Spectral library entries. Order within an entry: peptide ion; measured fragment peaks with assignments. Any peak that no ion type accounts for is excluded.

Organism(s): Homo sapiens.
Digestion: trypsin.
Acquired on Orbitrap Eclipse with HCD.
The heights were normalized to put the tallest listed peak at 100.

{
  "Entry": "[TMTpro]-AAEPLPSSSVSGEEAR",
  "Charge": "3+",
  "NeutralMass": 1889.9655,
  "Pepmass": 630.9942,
  "masses": [157.096, 158.092, 167.081, 175.118, 185.091, 227.102, 229.129, 246.155, 254.112, 272.123, 274.102, 305.213, 348.255, 359.155, 375.197, 376.250, 419.292, 447.287, 548.335, 553.258, 561.261, 576.329, 648.292, 673.381, 747.361, 758.470, 768.453, 786.465, 816.383, 834.392, 903.413, 921.424, 990.444, 1008.455, 1087.497, 1105.507],
  "heights": [7, 1, 4, 6, 7, 2, 2, 10, 6, 2, 1, 3, 3, 3, 4, 15, 1, 21, 7, 4, 10, 100, 31, 15, 10, 14, 1, 36, 1, 14, 2, 21, 4, 25, 8, 55],
  "ann": ["int(PS-CO)", "y1-NH3", "int(PS-H2O)", "y1", "int(PS)", "int(EP)", "y2-NH3", "y2", "int(PSS-H2O)", "int(PSS)", "int(SGE)", "intact tag", "a1", "int(PSSS)", "y3", "b1", "a2", "b2", "a3", "y11^2", "y5", "b3", "y6", "b4", "y7", "a5", "b5-H2O", "b5", "y8-H2O", "y8", "y9-H2O", "y9", "y10-H2O", "y10", "y11-H2O", "y11"]
}
Chance of being right: 99%

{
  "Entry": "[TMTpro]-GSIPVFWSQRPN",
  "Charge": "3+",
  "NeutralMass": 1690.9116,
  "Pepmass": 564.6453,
  "masses": [120.080, 159.091, 213.086, 230.113, 305.214, 310.212, 362.235, 372.198, 386.214, 421.272, 431.256, 449.267, 497.245, 514.272, 534.356, 544.340, 562.350, 584.277, 601.303, 659.402, 730.476, 758.470, 770.355, 787.382, 905.538, 917.422, 934.449, 1033.517],
  "heights": [26, 23, 5, 10, 10, 25, 5, 5, 5, 4, 6, 36, 5, 11, 19, 8, 100, 10, 44, 5, 8, 34, 11, 36, 9, 11, 36, 9],
  "ann": ["imm F", "imm W", "y2-NH3", "y2", "intact tag", "int(IPV)", "b1", "int(SQR)", "y3", "a2", "b2-H2O", "b2", "y4-NH3", "y4", "a3", "b3-H2O", "b3", "y5-NH3", "y5", "b4", "a5", "b5", "y6-NH3", "y6", "b6", "y7-NH3", "y7", "y8"]
}
Chance of being right: 99%